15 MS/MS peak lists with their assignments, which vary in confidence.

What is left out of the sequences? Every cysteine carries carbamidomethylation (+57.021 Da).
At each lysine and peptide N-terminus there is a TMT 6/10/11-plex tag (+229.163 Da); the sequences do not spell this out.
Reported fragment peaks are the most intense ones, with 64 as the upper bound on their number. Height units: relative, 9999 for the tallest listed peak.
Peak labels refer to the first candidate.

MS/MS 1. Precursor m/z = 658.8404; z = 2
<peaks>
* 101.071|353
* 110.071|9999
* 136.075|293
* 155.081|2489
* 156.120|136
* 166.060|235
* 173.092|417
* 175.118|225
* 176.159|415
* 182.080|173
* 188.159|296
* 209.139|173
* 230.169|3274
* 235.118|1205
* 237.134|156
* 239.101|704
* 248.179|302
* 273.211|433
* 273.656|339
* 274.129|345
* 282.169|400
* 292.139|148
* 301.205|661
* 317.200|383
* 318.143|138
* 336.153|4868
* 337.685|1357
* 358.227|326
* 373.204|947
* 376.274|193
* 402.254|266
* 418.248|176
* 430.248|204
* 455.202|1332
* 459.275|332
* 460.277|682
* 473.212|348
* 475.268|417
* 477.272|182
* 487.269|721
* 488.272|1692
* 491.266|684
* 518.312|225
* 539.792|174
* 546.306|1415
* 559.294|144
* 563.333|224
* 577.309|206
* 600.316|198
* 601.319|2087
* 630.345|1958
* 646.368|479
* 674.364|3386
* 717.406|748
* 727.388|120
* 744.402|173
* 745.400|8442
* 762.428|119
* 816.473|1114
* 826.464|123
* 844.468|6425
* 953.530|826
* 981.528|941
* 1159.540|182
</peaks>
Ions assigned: 182.080 -> y1, 239.101 -> y2, 336.153 -> y3, 473.212 -> y4, 317.200 -> b1, 418.248 -> b2, 475.268 -> b3, 546.306 -> b4, 674.364 -> b5, 745.400 -> b6, 844.468 -> b7, 981.528 -> b8, 491.266 -> b8++, 539.792 -> b9++, 318.143 -> y3-H2O, 455.202 -> y4-H2O, 727.388 -> b6-H2O, 826.464 -> b7-H2O, 559.294 -> b10-H2O++, 518.312 -> a4, 646.368 -> a5, 717.406 -> a6, 816.473 -> a7, 953.530 -> a8, 155.081 -> int(PG), 209.139 -> int(VH-CO), 235.118 -> int(HP), 237.134 -> int(VH), 292.139 -> int(HPG), 101.071 -> imm(Q), 110.071 -> imm(H), 136.075 -> imm(Y), 230.169 -> cleaved tag
Proposed sequence: STGAQAVHPGY, 99%
Mass error: -4.6 ppm | Intensity explained: 76% | Source protein: Propionyl-CoA carboxylase alpha chain, mitochondrial (NEMVEDRAFT_v1g171935, A7SLP5)

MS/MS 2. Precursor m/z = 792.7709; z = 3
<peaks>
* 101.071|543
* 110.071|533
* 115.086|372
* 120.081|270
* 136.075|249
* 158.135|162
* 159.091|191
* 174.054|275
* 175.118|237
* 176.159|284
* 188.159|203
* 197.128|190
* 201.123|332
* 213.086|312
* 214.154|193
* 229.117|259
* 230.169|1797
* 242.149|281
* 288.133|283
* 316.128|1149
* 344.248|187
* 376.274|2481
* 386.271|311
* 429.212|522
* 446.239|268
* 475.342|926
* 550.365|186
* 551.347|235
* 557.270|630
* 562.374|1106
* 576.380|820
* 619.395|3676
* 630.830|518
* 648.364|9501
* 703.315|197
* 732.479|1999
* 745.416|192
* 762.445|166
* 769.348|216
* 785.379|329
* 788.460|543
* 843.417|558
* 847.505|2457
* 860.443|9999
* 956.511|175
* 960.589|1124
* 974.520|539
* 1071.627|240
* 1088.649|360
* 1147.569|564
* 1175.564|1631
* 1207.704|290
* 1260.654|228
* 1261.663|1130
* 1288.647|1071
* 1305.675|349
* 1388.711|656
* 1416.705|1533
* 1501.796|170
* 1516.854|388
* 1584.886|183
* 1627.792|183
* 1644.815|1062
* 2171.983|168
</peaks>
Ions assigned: 376.274 -> y1, 475.342 -> y2, 562.374 -> y3, 619.395 -> y4, 732.479 -> y5, 847.505 -> y6, 960.589 -> y7, 1088.649 -> y8, 1516.854 -> y11, 386.271 -> b1, 648.364 -> b3, 745.416 -> b4, 860.443 -> b5, 1175.564 -> b7, 1288.647 -> b8, 1416.705 -> b9, 1644.815 -> b11, 1071.627 -> y8-NH3, 843.417 -> b5-NH3, 1627.792 -> b11-NH3, 1147.569 -> a7, 1260.654 -> a8, 1388.711 -> a9, 201.123 -> int(ID-CO), 213.086 -> int(DP), 214.154 -> int(LQ-CO), 229.117 -> int(ID), 242.149 -> int(LQ), 288.133 -> int(PW(diox)-CO), 316.128 -> int(PW(diox)), 429.212 -> int(PW(diox)L), 557.270 -> int(PW(diox)LQ), 769.348 -> int(PDPW(diox)LQ), 785.379 -> int(PW(diox)LQID), 101.071 -> imm(Q), 120.081 -> imm(F), 159.091 -> imm(W), 230.169 -> cleaved tag
Proposed sequence: RFDPDPW(diox)LQIDLGSVK, 90%
Mass error: +0.7 ppm | Intensity explained: 85% | Source protein: F5/8 type C domain-containing protein (NEMVEDRAFT_v1g130647, A7ST25)

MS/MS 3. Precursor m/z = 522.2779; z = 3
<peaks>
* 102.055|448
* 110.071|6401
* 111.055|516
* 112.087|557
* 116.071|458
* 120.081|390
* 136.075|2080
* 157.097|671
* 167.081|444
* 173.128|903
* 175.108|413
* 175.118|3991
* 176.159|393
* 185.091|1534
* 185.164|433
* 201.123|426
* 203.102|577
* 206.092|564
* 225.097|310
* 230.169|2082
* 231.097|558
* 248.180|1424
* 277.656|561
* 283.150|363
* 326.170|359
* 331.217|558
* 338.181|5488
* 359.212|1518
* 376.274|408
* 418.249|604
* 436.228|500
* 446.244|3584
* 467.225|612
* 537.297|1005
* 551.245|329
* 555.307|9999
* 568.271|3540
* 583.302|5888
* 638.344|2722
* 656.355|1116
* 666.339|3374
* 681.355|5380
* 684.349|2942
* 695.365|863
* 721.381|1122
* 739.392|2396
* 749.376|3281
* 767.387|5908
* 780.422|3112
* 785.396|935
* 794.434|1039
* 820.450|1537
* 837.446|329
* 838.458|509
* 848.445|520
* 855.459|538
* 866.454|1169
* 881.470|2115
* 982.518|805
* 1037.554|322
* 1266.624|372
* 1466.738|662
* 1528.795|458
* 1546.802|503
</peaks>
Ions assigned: 175.118 -> y1, 338.181 -> y2, 467.225 -> y3, 568.271 -> y4, 681.355 -> y5, 780.422 -> y6, 881.470 -> y7, 982.518 -> y8, 359.212 -> b1, 446.244 -> b2, 583.302 -> b3, 684.349 -> b4, 785.396 -> b5, 551.245 -> y4-NH3, 283.150 -> b3-H2O++, 666.339 -> b4-H2O, 767.387 -> b5-H2O, 866.454 -> b6-H2O, 331.217 -> a1, 418.249 -> a2, 555.307 -> a3, 656.355 -> a4, 173.128 -> int(TV-CO), 175.108 -> int(TT-CO), 185.091 -> int(TT-H2O), 201.123 -> int(TV), 203.102 -> int(TT), 225.097 -> int(SH), 231.097 -> int(TE), 102.055 -> imm(E), 110.071 -> imm(H), 112.087 -> imm(R-NH3), 136.075 -> imm(Y), 230.169 -> cleaved tag
Proposed sequence: ESHTTVITEYR, 99%
Mass error: +1.5 ppm | Intensity explained: 76% | Source protein: Uncharacterized protein (NEMVEDRAFT_v1g246748, A7SQE6)

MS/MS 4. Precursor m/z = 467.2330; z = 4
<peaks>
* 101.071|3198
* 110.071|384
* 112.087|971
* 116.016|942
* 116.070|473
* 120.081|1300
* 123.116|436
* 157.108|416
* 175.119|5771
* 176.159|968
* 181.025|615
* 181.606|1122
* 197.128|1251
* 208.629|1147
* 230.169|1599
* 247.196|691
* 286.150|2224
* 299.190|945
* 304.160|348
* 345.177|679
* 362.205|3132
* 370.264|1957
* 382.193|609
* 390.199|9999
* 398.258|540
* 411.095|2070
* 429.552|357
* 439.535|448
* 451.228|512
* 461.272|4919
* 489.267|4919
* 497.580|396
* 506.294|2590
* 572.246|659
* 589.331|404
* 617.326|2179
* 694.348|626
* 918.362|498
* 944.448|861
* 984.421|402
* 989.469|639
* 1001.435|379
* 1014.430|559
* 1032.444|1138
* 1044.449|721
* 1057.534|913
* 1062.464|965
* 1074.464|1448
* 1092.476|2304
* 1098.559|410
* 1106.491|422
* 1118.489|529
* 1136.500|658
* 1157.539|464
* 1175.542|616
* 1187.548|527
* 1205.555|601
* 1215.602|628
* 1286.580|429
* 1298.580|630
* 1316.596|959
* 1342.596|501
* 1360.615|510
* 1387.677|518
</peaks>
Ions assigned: no ion series assigned
Proposed sequence: unidentified

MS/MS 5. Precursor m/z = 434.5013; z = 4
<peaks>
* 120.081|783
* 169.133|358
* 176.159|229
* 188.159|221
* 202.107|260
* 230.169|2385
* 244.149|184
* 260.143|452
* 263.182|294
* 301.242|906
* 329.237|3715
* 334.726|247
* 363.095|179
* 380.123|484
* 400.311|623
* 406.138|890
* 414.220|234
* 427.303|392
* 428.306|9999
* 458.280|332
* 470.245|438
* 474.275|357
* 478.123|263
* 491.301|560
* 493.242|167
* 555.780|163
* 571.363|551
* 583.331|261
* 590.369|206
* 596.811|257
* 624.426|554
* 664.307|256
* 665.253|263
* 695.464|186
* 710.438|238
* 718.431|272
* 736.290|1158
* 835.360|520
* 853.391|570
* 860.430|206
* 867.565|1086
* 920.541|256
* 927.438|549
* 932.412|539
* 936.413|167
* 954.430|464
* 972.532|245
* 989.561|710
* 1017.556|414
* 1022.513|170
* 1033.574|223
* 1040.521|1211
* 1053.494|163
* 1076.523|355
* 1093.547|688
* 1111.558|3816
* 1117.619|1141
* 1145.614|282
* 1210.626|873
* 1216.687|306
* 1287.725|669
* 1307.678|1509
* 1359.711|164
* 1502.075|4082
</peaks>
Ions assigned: no ion series assigned
Proposed sequence: no peptide assigned

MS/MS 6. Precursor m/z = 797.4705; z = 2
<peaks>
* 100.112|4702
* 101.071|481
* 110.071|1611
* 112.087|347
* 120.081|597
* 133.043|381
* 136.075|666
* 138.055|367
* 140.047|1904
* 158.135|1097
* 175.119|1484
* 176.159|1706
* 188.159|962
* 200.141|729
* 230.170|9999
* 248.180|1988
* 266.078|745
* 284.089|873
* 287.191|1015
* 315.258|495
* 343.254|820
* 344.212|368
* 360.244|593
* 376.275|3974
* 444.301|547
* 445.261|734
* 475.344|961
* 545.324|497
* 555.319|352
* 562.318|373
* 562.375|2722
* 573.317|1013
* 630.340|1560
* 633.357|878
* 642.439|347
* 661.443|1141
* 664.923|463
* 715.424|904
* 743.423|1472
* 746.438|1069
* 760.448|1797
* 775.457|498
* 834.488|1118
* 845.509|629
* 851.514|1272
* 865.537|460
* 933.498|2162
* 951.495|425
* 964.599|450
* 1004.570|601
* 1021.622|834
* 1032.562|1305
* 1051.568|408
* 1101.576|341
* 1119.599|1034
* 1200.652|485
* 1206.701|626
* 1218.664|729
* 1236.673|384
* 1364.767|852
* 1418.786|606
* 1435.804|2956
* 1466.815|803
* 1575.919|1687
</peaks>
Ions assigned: 376.275 -> y1, 475.344 -> y2, 562.375 -> y3, 661.443 -> y4, 851.514 -> y5, 964.599 -> y6, 1021.622 -> y7, 1206.701 -> y9, 287.191 -> b1, 445.261 -> b3, 573.317 -> b4, 630.340 -> b5, 743.423 -> b6, 933.498 -> b7, 1032.562 -> b8, 1119.599 -> b9, 1218.664 -> b10, 834.488 -> y5-NH3, 1101.576 -> b9-H2O, 1200.652 -> b10-H2O, 360.244 -> a2, 545.324 -> a4, 715.424 -> a6, 1004.570 -> a8, 101.071 -> imm(Q), 230.170 -> cleaved tag
Proposed sequence: GTGQGIW(kyn)VSVK, 90%
Mass error: -1.7 ppm | Intensity explained: 50% | Source protein: Dedicator of cytokinesis 1 (NEMVEDRAFT_v1g159083, A7RIE1)

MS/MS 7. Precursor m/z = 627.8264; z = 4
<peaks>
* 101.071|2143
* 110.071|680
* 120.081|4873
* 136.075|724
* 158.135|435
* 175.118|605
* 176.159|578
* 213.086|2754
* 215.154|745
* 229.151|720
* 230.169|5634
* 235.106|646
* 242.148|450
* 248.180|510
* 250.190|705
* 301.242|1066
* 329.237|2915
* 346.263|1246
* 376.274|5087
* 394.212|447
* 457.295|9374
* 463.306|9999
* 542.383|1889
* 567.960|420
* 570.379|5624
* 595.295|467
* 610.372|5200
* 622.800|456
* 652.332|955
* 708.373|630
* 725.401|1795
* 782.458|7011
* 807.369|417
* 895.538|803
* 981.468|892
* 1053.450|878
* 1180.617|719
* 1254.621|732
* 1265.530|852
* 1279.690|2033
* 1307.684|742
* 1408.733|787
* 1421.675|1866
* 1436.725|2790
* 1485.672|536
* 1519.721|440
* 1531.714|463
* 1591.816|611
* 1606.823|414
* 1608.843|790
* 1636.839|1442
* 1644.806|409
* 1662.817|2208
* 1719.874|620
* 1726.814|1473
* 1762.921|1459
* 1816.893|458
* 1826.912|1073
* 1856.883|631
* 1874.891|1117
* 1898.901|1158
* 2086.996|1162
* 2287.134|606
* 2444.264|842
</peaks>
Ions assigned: 376.274 -> y1, 463.306 -> y2, 610.372 -> y3, 725.401 -> y4, 1485.672 -> y10, 807.369 -> y11++, 1726.814 -> y12, 329.237 -> b1, 457.295 -> b2, 570.379 -> b3, 782.458 -> b5, 895.538 -> b6, 1436.725 -> b10, 1636.839 -> b12, 1898.901 -> b14, 708.373 -> y4-NH3, 1421.675 -> y10-CH4SO, 1662.817 -> y12-CH4SO, 1874.891 -> y14-CH4SO, 1719.874 -> b13-CH4SO, 301.242 -> a1, 542.383 -> a3, 1408.733 -> a10, 1608.843 -> a12, 213.086 -> int(PD), 235.106 -> int(FS), 242.148 -> int(QL), 101.071 -> imm(Q), 120.081 -> imm(F), 230.169 -> cleaved tag
Proposed sequence: VQLPDLQFVELSM(ox)DFSK with a potassium ion in place of a proton (+37.956 Da); the site is not settled, 90%
Source protein: FERM domain-containing protein (NEMVEDRAFT_v1g212713, A7SIB3)

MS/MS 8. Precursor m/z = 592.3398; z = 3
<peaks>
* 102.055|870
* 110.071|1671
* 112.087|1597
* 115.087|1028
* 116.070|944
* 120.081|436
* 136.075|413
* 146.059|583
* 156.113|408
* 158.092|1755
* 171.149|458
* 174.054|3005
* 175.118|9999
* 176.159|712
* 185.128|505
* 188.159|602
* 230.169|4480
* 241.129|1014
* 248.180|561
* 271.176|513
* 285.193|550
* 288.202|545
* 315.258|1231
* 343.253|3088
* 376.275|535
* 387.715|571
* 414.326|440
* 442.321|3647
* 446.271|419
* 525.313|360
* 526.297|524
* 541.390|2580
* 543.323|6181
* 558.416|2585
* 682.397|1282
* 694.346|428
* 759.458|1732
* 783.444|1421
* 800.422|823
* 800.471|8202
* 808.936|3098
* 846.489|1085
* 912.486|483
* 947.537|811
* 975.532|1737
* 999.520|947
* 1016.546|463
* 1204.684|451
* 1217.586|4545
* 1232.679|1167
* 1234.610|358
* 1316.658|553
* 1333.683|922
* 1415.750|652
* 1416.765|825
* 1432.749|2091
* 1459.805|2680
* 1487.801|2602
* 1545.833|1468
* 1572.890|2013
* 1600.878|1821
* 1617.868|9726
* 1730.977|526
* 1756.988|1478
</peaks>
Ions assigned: 175.118 -> y1, 288.202 -> y2, 446.271 -> y4, 543.323 -> y5, 800.471 -> y7, 1016.546 -> y9, 1234.610 -> y10, 1333.683 -> y11, 1432.749 -> y12, 343.253 -> b1, 442.321 -> b2, 541.390 -> b3, 759.458 -> b4, 846.489 -> b5, 975.532 -> b6, 1232.679 -> b8, 1416.765 -> b10, 1487.801 -> b11, 1600.878 -> b12, 158.092 -> y1-NH3, 271.176 -> y2-NH3, 525.313 -> y5-H2O, 526.297 -> y5-NH3, 682.397 -> y6-NH3, 783.444 -> y7-NH3, 912.486 -> y8-NH3, 999.520 -> y9-NH3, 1217.586 -> y10-NH3, 1316.658 -> y11-NH3, 315.258 -> a1, 414.326 -> a2, 947.537 -> a6, 1204.684 -> a8, 1459.805 -> a11, 1572.890 -> a12, 185.128 -> int(AL), 102.055 -> imm(E), 112.087 -> imm(R-NH3), 230.169 -> cleaved tag
Proposed sequence: LVVW(diox)SETRPSALR, 90%
Mass error: +2.0 ppm | Intensity explained: 69%

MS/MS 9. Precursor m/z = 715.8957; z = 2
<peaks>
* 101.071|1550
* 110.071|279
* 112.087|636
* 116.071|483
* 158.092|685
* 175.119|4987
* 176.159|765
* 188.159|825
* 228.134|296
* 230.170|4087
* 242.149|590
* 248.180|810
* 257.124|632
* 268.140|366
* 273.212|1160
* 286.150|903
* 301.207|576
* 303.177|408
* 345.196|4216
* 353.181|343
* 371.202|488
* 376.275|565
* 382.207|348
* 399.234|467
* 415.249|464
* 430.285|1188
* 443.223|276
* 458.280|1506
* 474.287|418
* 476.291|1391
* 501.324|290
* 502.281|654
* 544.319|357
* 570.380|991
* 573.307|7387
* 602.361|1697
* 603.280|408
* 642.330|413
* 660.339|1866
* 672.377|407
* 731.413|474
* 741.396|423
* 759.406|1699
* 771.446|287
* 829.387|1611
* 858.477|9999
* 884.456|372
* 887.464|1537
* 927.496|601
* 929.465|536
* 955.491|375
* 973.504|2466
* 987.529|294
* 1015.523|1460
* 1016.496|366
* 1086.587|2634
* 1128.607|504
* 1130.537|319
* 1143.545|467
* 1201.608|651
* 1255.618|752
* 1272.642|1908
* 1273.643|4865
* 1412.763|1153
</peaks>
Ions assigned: 175.119 -> y1, 303.177 -> y2, 544.319 -> y4, 672.377 -> y5, 771.446 -> y6, 858.477 -> y7, 973.504 -> y8, 1086.587 -> y9, 345.196 -> b1, 458.280 -> b2, 573.307 -> b3, 660.339 -> b4, 759.406 -> b5, 887.464 -> b6, 1015.523 -> b7, 1128.607 -> b8, 158.092 -> y1-NH3, 286.150 -> y2-NH3, 399.234 -> y3-NH3, 955.491 -> y8-H2O, 642.330 -> b4-H2O, 741.396 -> b5-H2O, 430.285 -> a2, 731.413 -> a5, 987.529 -> a7, 228.134 -> int(VQ), 242.149 -> int(QL), 257.124 -> int(QQ), 443.223 -> int(SVQQ), 101.071 -> imm(Q), 112.087 -> imm(R-NH3), 230.170 -> cleaved tag
Proposed sequence: DLN(deam)SVQQLQR, 99%
Mass error: +2.8 ppm | Intensity explained: 67% | Source protein: Spectrin beta chain (NEMVEDRAFT_v1g165235, A7S1C0)

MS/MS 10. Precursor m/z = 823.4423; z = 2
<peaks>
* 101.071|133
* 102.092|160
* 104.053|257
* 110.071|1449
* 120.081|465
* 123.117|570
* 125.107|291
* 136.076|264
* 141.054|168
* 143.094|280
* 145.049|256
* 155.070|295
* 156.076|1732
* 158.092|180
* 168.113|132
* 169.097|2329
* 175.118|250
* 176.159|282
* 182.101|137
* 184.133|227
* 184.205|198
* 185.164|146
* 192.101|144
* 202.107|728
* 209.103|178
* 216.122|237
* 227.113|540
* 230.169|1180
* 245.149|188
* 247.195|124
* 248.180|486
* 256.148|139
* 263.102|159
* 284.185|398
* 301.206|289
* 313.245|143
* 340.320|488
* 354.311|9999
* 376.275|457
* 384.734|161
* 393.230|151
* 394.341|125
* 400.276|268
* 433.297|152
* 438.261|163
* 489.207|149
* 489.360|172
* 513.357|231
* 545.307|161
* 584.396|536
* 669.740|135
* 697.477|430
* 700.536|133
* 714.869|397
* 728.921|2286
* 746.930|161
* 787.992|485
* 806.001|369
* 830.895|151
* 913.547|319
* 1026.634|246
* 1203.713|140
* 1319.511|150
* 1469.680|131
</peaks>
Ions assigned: 156.076 -> y1, 227.113 -> y2, 489.207 -> y4, 301.206 -> b1, 400.276 -> b2, 513.357 -> b3, 584.396 -> b4, 697.477 -> b5, 913.547 -> b7, 1026.634 -> b8, 209.103 -> y2-H2O, 104.053 -> imm(M), 110.071 -> imm(H), 120.081 -> imm(F), 230.169 -> cleaved tag
Proposed sequence: AVLAISEIMFDAH, 99%
Mass error: -2.9 ppm | Intensity explained: 24% | Source protein: Eukaryotic translation initiation factor 5 (NEMVEDRAFT_v1g99103, A7RZU8)

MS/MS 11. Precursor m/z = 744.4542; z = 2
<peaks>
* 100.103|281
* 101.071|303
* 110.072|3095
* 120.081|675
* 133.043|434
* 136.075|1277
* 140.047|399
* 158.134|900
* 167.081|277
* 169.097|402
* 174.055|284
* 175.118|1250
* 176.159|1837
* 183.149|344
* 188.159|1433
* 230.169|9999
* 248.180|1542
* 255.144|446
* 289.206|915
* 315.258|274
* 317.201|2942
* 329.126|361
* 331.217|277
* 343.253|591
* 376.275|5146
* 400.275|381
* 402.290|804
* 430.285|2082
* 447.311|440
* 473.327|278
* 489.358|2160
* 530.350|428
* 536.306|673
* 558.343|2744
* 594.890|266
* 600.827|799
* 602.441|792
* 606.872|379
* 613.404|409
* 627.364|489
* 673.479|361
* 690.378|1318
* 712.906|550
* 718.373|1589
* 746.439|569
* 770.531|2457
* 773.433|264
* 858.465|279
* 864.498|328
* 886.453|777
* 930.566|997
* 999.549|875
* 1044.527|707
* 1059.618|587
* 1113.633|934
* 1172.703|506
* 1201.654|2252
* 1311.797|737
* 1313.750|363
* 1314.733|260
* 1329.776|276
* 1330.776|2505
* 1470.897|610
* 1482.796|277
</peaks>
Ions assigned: 376.275 -> y1, 489.358 -> y2, 602.441 -> y3, 673.479 -> y4, 770.531 -> y5, 930.566 -> y6, 317.201 -> b1, 430.285 -> b2, 558.343 -> b3, 718.373 -> b4, 999.549 -> b7, 289.206 -> a1, 402.290 -> a2, 530.350 -> a3, 690.378 -> a4, 329.126 -> int(CPA), 101.071 -> imm(Q), 133.043 -> imm(C(cam)), 230.169 -> cleaved tag
Proposed sequence: SLQCPALLK, 99%
Mass error: -0.6 ppm | Intensity explained: 53% | Source protein: E3 ubiquitin-protein ligase TRAF7 (NEMVEDRAFT_v1g159793, A7RKK9)

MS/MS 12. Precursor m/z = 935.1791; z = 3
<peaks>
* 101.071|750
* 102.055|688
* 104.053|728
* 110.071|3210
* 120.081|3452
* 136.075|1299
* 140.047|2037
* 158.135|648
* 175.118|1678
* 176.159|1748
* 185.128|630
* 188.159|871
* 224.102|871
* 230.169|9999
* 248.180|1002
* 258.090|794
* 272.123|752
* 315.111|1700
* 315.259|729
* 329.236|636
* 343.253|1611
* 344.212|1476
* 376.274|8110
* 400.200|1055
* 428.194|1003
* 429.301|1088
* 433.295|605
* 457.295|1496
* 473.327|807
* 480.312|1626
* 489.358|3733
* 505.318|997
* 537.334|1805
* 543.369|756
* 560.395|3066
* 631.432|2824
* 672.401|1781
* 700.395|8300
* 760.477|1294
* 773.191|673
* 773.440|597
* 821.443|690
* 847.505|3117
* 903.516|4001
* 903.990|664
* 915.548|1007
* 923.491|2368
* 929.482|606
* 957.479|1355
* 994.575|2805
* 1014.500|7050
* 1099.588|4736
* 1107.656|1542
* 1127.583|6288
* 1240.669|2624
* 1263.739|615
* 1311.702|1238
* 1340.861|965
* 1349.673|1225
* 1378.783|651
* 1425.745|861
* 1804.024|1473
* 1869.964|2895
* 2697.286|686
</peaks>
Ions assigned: 376.274 -> y1, 489.358 -> y2, 560.395 -> y3, 631.432 -> y4, 760.477 -> y5, 847.505 -> y6, 994.575 -> y7, 1107.656 -> y8, 1263.739 -> y10, 1378.783 -> y11, 343.253 -> b1, 480.312 -> b2, 537.334 -> b3, 700.395 -> b4, 957.479 -> b6, 1014.500 -> b7, 1127.583 -> b8, 1240.669 -> b9, 1311.702 -> b10, 1425.745 -> b11, 543.369 -> y3-NH3, 315.259 -> a1, 672.401 -> a4, 929.482 -> a6, 1099.588 -> a8, 185.128 -> int(IA), 258.090 -> int(PC), 272.123 -> int(N(deam)GV), 315.111 -> int(PCG), 428.194 -> int(PCGI), 102.055 -> imm(E), 110.071 -> imm(H), 120.081 -> imm(F), 136.075 -> imm(Y), 230.169 -> cleaved tag
Proposed sequence: IHGYPCGIIANN(deam)GVLFSEAALK, 98%
Mass error: +0.4 ppm | Intensity explained: 72% | Source protein: methylcrotonoyl-CoA carboxylase (NEMVEDRAFT_v1g204823, A7S0B5)

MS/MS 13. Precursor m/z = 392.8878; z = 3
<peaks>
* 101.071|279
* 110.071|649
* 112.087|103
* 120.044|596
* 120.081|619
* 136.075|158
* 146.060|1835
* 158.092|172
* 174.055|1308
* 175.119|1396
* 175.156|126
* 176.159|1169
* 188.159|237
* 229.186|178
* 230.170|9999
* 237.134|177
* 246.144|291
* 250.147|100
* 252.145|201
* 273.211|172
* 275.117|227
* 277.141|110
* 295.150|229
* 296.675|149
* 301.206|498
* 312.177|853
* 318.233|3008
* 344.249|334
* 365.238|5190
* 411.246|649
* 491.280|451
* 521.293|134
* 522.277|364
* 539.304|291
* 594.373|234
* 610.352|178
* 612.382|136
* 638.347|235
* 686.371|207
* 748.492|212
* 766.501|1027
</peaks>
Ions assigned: 175.119 -> y1, 312.177 -> y2, 411.246 -> y3, 539.304 -> y4, 686.371 -> y5, 301.206 -> b1, 491.280 -> b2, 638.347 -> b3, 158.092 -> y1-NH3, 295.150 -> y2-NH3, 521.293 -> y4-H2O, 522.277 -> y4-NH3, 273.211 -> a1, 610.352 -> a3, 101.071 -> imm(Q), 110.071 -> imm(H), 112.087 -> imm(R-NH3), 120.081 -> imm(F), 230.170 -> cleaved tag
Proposed sequence: AW(kyn)FQVHR, 90%
Mass error: +1.1 ppm | Intensity explained: 51% | Source protein: Ferric-chelate reductase 1 (NEMVEDRAFT_v1g215272, A7SP71)

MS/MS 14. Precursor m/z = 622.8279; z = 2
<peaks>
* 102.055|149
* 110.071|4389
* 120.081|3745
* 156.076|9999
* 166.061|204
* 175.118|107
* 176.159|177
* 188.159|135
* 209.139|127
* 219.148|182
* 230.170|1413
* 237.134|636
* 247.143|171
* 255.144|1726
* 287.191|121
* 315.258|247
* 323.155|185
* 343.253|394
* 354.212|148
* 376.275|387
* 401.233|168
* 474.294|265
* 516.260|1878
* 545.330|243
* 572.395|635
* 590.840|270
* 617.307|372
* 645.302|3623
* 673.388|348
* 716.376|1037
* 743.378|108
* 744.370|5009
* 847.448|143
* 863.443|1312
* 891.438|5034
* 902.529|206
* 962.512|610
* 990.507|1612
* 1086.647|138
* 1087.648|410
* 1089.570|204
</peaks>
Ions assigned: 156.076 -> y1, 255.144 -> y2, 354.212 -> y3, 287.191 -> b1, 401.233 -> b2, 516.260 -> b3, 645.302 -> b4, 744.370 -> b5, 891.438 -> b6, 990.507 -> b7, 1089.570 -> b8, 237.134 -> y2-H2O, 617.307 -> a4, 716.376 -> a5, 863.443 -> a6, 962.512 -> a7, 219.148 -> int(VF-CO), 247.143 -> int(VF), 102.055 -> imm(E), 110.071 -> imm(H), 120.081 -> imm(F), 230.170 -> cleaved tag
Proposed sequence: GNDEVFVVH, 99%
Mass error: +1.0 ppm | Intensity explained: 90% | Source protein: UspA domain-containing protein (NEMVEDRAFT_v1g240837, A7RUT2)

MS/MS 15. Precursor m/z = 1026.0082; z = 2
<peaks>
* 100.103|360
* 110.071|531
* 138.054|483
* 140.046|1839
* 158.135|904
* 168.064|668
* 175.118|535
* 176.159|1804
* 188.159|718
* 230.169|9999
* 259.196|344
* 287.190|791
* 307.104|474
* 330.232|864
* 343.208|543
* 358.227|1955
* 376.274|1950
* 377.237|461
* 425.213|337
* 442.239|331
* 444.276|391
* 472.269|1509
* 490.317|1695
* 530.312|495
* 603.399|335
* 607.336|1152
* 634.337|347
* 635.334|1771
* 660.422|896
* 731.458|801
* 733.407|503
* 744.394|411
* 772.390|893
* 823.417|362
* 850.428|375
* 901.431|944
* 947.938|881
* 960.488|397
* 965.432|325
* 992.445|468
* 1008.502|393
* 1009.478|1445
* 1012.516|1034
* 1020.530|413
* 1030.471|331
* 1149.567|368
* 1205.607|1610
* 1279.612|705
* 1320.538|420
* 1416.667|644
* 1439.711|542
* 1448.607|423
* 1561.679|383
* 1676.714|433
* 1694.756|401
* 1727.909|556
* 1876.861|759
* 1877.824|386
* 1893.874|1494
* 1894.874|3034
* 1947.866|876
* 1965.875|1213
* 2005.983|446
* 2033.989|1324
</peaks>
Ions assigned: 376.274 -> y1, 490.317 -> y2, 603.399 -> y3, 660.422 -> y4, 731.458 -> y5, 1020.530 -> y7, 1149.567 -> y8, 358.227 -> b1, 472.269 -> b2, 635.334 -> b3, 772.390 -> b4, 901.431 -> b5, 1030.471 -> b6, 330.232 -> a1, 444.276 -> a2, 607.336 -> a3, 744.394 -> a4, 110.071 -> imm(H), 230.169 -> cleaved tag
Proposed sequence: QNYHEECEAGINK as its M+1 isotope, 99%
Intensity explained: 45%

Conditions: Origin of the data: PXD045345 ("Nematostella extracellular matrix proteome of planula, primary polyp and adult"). Sample: Nematostella vectensis. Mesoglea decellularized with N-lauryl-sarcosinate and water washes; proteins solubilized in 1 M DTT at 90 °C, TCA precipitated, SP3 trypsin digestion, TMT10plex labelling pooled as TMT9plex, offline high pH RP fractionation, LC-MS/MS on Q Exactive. Proteolysis: trypsin. These spectra were measured on Q Exactive.